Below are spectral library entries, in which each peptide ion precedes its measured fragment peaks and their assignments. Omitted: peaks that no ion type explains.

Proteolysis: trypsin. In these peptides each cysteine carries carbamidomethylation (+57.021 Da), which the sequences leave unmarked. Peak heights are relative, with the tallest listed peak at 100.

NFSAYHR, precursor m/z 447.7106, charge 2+
120.078 [9%] immonium F
175.122 [3%] y1
245.088 [6%] b2-NH3
262.115 [20%] b2
295.150 [4%] y2-NH3
312.177 [9%] y2
331.136 [4%] b3-H2O
349.149 [3%] b3
402.180 [2%] b4-H2O
458.223 [2%] y3-NH3
459.194 [4%] SAYH internal
475.241 [21%] y3
546.273 [24%] y4
615.298 [5%] y5-H2O
616.279 [7%] y5-NH3
633.317 [100%] y5
780.376 [9%] y6
Est. probability: 99%

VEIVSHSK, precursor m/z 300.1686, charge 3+
86.097 [2%] immonium L/I
110.073 [1%] immonium H
185.162 [6%] IV-CO internal
201.120 [13%] a2
213.158 [3%] IV internal
215.136 [8%] EI-CO internal
225.097 [5%] SH internal
229.117 [11%] b2
234.141 [4%] y2
243.132 [3%] EI internal
294.169 [2%] prec-H2O^3+
371.201 [4%] y3
411.194 [2%] VSHS internal
440.232 [2%] y4-H2O
458.236 [29%] y4
539.284 [3%] y5-H2O
557.303 [26%] y5
670.382 [17%] y6
781.415 [28%] y7-H2O
799.430 [8%] y7
898.496 [100%] prec
Est. probability: 99%

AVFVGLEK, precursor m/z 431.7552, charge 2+
72.081 [60%] immonium V
84.044 [2%] immonium E-H2O
84.081 [5%] immonium K-NH3
86.096 [61%] immonium L/I
102.055 [4%] immonium E
120.081 [38%] immonium F
129.102 [10%] y1-H2O
130.086 [3%] y1-NH3
143.118 [100%] a2
147.113 [8%] y1
171.113 [27%] b2
219.149 [16%] VF-CO internal
247.142 [8%] VF internal
258.145 [11%] y2-H2O
276.155 [10%] y2
300.155 [3%] GLE internal
304.165 [10%] FVG internal
318.180 [5%] b3
417.247 [1%] b4
446.260 [25%] y4
545.323 [16%] y5
692.396 [19%] y6
Est. probability: 99%

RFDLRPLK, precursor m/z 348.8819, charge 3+
84.081 [100%] immonium K-NH3
86.096 [33%] immonium L/I
88.039 [2%] immonium D
112.087 [9%] immonium R-NH3
120.080 [2%] immonium F
129.102 [40%] y1-H2O
130.086 [44%] y1-NH3
147.113 [25%] y1
287.150 [2%] b2-NH3
304.177 [7%] b2
357.249 [4%] y3
367.243 [2%] LRP internal
402.179 [7%] b3-NH3
419.204 [60%] b3
480.327 [17%] LRPL internal
513.350 [2%] y4
532.285 [3%] b4
671.355 [2%] b5-NH3
Est. probability: 99%